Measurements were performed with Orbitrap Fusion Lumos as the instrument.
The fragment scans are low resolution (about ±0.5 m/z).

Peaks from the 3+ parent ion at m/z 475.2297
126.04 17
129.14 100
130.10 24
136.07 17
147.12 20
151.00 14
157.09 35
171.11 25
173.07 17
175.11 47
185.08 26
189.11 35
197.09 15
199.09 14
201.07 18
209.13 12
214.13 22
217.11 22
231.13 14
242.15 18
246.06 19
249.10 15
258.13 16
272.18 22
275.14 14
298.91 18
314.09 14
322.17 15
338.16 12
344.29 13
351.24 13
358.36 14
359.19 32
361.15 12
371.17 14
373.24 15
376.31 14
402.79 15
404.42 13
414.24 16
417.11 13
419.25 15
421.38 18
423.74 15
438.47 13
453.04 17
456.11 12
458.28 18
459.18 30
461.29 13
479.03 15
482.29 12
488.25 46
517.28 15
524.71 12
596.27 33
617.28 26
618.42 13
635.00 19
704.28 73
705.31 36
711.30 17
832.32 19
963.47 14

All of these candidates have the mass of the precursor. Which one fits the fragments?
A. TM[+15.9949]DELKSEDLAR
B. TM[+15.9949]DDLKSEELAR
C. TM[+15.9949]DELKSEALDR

Choice B (TM[+15.9949]DDLKSEELAR). Matched b and y ion counts: 4 for A, 12 for B and 3 for C.

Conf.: 99%
Peak assignments: 157.09 = y_1-H2O | 175.11 = y_1 | 246.06 = y_2 | 249.10 = b_2 | 359.19 = y_3 | 361.15 = b_6 2+ | 404.42 = b_7 2+ | 479.03 = b_4 | 488.25 = y_4 | 617.28 = y_5 | 618.42 = y_5 13C | 704.28 = y_6 | 705.31 = y_6 13C | 832.32 = y_7